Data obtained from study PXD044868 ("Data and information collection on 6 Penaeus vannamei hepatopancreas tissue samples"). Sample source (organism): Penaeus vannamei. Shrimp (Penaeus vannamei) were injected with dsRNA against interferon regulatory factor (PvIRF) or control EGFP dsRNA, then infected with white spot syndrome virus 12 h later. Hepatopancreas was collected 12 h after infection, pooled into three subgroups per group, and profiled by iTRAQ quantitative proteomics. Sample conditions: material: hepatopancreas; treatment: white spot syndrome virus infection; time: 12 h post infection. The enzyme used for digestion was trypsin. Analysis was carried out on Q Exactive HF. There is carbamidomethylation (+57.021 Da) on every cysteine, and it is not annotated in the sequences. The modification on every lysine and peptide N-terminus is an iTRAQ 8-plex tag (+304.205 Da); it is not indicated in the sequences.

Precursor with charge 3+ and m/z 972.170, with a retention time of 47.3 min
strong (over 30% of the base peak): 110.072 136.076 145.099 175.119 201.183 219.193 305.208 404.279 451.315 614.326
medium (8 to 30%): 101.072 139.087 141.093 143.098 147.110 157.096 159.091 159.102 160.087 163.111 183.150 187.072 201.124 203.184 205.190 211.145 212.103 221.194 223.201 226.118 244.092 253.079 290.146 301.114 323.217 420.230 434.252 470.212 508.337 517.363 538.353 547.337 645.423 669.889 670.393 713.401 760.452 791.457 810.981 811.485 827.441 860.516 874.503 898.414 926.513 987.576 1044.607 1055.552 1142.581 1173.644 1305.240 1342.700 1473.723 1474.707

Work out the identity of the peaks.
y1 at 175.119 | y2 at 290.146 | y5 at 614.326 | y6 at 713.401 | y7 at 827.441 | y8 at 926.513 | y9 at 1055.552 | y10 at 1142.581 | y12 at 1342.700 | b1 at 404.279 | b2 at 517.363 | b3 at 645.423 | b4 at 760.452 | b5 at 874.503 | b6 at 987.576 | b7 at 1044.607 | b8 at 1173.644 | int QGD at 301.114 | imm Q at 101.072

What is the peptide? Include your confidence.
VLQDNLGEQGDVSLSEVNVPQVDR (0.99)